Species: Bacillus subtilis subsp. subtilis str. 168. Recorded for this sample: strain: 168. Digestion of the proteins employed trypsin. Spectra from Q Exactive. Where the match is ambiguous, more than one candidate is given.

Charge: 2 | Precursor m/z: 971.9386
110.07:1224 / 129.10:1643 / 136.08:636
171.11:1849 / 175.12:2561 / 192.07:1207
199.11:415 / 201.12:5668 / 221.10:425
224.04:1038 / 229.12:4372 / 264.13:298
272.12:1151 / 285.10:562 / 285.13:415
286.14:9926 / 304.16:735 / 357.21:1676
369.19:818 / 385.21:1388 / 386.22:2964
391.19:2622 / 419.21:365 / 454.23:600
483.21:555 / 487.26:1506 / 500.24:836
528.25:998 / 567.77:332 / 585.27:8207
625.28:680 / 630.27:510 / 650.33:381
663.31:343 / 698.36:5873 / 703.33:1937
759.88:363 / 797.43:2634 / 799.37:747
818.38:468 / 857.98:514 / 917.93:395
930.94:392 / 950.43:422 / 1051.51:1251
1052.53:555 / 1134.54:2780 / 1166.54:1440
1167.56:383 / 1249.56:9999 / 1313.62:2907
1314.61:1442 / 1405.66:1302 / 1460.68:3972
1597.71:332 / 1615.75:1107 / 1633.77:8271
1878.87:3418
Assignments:
1460.68	y12
386.22	y3
1313.62	y11
391.19	int. NLY
175.12	y1
171.11	a2
487.26	y4
1166.54	y10
1051.51	y9
110.07	H immonium
369.19	y3-NH3
799.37	y13²⁺
136.08	Y immonium
483.21	b4
630.27	b5
199.11	b2
650.33	y5
419.21	b4-CH4SO
1597.71	y13
Peptide: TPM[+15.9949]HFFDSSNLYTPNR
Estimated probability: 99%
Modifications: oxidation on M3 | Chemical formula: C86H123N23O27S | Explained intensity: 24% | Cleavages seen: 10 of 15 | From protein: Putative phosphatase YxeH (yxeH, P54947) | Protein positions: 104-119 | Residues whose order the peaks leave open: T1-P2, S8-L11, P14-N15